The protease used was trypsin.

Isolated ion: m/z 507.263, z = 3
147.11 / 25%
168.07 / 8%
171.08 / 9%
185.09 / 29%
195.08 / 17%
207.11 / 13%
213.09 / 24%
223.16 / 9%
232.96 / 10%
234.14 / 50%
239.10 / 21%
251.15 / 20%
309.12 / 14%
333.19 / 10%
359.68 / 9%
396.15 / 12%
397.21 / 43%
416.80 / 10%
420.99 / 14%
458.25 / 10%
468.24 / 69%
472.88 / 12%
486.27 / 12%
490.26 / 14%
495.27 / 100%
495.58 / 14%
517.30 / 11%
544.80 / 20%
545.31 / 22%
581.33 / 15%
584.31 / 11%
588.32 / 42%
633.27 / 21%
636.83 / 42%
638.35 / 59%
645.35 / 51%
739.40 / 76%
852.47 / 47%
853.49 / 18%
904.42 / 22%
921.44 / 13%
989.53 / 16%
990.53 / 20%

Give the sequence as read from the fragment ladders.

The neutral mass is 1518.767 Da for the 3+ precursor at m/z 507.263.

y ions: C-terminus first, starting mass water plus a proton (19.018):
y1 147.11: +128.09 = K
y2 234.14: +87.03 = S
y3 397.21: +163.07 = Y
y4 468.24: +71.03 = A
y5 581.33: +113.09 = L/I
y6 638.35: +57.02 = G
y7 739.40: +101.05 = T
y8 852.47: +113.07 = L/I
y9 989.53: +137.06 = H
Whole peptide (MH+) minus the last y ion: 530.24 = a gap of unknown composition

That gives <530.24>HLTGLAYSK; these steps do not settle the rest. Any L could be I.

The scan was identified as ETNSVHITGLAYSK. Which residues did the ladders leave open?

ETNSV accounts for the 530.24 gap (calc. 530.234).
The peptide's calculated mass is 1518.768 Da.

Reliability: 0.99
Marked peaks: y1 (147.11); b2-H2O (213.09); int. HI-CO (223.16); y2 (234.14); int. HI (251.15); y3 (397.21); y4 (468.24); y9-H2O^2 (486.27); y9^2 (495.27); y10^2 (544.80); y5 (581.33); y11^2 (588.32); y12-NH3^2 (636.83); y6 (638.35); y12^2 (645.35); y7 (739.40); y8 (852.47); b9-H2O (921.44); y9 (989.53)